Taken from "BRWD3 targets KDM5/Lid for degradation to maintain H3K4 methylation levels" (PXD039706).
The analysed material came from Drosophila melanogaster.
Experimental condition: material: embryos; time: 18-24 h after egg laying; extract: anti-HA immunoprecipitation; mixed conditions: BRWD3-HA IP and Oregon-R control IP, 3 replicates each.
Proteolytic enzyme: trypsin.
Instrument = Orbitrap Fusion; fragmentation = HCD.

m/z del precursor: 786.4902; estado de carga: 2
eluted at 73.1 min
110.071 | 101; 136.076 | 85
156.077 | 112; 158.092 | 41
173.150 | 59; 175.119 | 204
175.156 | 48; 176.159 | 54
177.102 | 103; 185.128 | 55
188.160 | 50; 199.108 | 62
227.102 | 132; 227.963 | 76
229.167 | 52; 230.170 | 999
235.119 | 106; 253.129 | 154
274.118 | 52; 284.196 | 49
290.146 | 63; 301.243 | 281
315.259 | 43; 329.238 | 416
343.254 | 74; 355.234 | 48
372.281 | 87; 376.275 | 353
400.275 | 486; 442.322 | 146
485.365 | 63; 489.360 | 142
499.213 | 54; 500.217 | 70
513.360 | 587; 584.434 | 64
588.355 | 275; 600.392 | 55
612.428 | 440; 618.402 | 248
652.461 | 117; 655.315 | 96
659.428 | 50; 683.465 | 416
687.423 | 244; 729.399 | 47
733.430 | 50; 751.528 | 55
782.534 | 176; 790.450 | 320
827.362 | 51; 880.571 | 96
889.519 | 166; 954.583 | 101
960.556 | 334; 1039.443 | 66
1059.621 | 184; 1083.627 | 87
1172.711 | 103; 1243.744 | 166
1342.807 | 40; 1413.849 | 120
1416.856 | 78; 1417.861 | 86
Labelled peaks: y1 (376.28); y2 (489.36); y3 (618.40); y4 (733.43); y5 (790.45); y6 (889.52); y7 (960.56); y8 (1059.62); y9 (1172.71); y10 (1243.74); b1 (329.24); b2 (400.28); b3 (513.36); b4 (612.43); b5 (683.47); b6 (782.53); b8 (954.58); b9 (1083.63); y3-H2O (600.39); a1 (301.24); a2 (372.28); a3 (485.37); a4 (584.43); internal AL (185.13); internal ALV (284.20); internal ALVA (355.23); tag ion (230.17)
Sequence: (tmt)-VALVAVGDELK(tmt) [confident, 99%]
Modifications: a TMT 6/10/11-plex tag on the N-terminus and a TMT 6/10/11-plex tag on K11
Monoisotopic mass: 1570.9700 Da
Precursor mass error: -2.6 ppm
Share of listed intensity explained: 66%
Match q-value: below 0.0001
Precursor neutral mass: 1570.966 Da
Order not fixed by the main ion series: none